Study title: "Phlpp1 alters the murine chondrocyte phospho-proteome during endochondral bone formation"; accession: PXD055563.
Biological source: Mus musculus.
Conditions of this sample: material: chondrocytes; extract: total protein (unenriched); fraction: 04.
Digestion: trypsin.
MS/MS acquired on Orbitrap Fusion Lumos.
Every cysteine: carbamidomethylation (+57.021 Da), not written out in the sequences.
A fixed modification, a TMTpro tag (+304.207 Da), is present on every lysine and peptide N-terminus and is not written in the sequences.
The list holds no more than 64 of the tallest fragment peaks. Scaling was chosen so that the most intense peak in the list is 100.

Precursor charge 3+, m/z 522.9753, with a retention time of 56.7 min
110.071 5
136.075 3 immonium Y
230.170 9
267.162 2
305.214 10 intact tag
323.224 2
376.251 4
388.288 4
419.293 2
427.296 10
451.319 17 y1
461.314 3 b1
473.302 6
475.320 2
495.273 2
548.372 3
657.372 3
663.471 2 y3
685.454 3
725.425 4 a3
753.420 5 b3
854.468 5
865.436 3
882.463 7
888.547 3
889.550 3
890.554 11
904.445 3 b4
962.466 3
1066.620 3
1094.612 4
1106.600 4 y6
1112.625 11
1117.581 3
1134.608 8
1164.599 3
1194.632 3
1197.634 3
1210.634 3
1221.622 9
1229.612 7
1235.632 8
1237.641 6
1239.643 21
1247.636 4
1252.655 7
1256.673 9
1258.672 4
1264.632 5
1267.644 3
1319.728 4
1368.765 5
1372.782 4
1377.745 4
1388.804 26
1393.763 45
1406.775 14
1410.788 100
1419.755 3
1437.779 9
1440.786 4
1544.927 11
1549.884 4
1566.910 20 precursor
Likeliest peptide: RYEEIVK and a sodium ion in place of a proton (+21.982 Da), position not fixed by the fragments - 35% or anything else - 65%